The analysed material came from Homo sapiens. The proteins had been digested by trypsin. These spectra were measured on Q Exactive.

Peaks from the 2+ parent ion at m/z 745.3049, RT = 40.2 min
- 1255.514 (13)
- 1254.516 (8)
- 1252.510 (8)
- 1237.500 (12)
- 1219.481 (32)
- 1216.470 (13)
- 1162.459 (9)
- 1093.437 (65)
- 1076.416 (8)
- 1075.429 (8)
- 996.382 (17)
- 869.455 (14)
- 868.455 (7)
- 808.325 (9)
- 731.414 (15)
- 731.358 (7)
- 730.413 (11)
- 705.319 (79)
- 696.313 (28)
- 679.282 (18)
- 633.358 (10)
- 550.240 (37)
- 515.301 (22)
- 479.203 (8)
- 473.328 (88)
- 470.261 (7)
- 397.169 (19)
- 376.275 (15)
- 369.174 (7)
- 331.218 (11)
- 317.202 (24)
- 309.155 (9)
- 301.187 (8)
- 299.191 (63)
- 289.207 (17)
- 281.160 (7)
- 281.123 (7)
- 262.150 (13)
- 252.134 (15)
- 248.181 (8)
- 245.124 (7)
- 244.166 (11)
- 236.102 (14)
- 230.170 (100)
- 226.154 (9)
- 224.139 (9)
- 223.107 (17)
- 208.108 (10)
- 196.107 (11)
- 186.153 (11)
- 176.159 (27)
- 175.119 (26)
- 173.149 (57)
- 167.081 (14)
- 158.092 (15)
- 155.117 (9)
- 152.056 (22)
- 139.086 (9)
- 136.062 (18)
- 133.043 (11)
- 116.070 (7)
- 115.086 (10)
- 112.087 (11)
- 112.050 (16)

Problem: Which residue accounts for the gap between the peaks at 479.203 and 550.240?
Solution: The gap equals 71.037 and corresponds to alanine (A), which has a residue mass of 71.037.

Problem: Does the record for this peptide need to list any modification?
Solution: Yes. Mods: a TMT 6/10/11-plex tag on the N-terminus, phosphorylation on S1 and carbamidomethylation on C9.

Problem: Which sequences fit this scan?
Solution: [TMT6plex]-S[Phospho]PGMEEAGC[Carbamidomethyl]SR
Confidence in the match: 99%
Could also be: n/a

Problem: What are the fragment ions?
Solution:
- Imm-R-NH3, 112.087
- Imm-C(cam), 133.043
- y1-NH3, 158.092
- y1, 175.119
- whole tag, 230.170
- y2-NH3, 245.124
- y2, 262.150
- a1, 369.174
- b1, 397.169
- y4, 479.203
- y5, 550.240
- y6, 679.282
- parent-H3PO4++, 696.313
- y7, 808.325
- y9, 996.382
- y10-H2O, 1075.429
- y10-NH3, 1076.416
- y10, 1093.437

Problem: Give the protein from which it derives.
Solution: BRCA1-A complex subunit RAP80 (UIMC1, Q96RL1), residues 653 to 663.

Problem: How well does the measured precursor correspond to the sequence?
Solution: Error in ppm: +0.8 (calculated m/z 745.3043).

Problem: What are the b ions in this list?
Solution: b1.

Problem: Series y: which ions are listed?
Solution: y1, y2, y4, y5, y6, y7, y9 and y10.